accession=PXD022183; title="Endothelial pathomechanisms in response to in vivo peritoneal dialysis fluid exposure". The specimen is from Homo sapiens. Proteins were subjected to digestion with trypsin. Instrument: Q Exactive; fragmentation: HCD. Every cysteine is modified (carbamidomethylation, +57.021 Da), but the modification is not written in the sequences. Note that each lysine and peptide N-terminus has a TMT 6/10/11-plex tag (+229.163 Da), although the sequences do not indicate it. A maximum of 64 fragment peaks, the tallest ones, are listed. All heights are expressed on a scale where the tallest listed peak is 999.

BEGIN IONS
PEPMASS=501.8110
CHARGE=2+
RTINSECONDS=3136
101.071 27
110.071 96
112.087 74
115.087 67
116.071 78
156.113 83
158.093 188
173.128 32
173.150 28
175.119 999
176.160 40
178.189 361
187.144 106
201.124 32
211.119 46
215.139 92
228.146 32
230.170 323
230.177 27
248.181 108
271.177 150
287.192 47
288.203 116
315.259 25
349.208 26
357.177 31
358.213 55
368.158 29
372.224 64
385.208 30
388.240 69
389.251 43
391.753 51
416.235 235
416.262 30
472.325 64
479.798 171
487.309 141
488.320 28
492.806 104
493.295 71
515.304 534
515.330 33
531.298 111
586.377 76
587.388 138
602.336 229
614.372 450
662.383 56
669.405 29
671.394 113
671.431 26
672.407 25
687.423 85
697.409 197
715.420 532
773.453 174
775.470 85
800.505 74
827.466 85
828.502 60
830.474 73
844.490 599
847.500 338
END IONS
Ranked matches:
1. GEVVTIR (prob. 0.50)
2. GEVVTLR (prob. 0.50)
Precursor neutral mass: 1001.607 Da
Marked peaks under the best match:
R-NH3 immonium	112.087
y1-NH3	158.093
internal VT-CO	173.128
y1	175.119
internal TI-CO	187.144
internal VT	201.124
internal TI	215.139
tag ion	230.170
y2-NH3	271.177
b1	287.192
y2	288.203
y3-NH3	372.224
a2	388.240
y3	389.251
b2	416.235
a3	487.309
y4	488.320
precursor-H2O^2	492.806
precursor-NH3^2	493.295
b3	515.304
a4	586.377
y5	587.388
b4	614.372
a5	687.423
b5-H2O	697.409
b5	715.420
a6	800.505
b6	828.502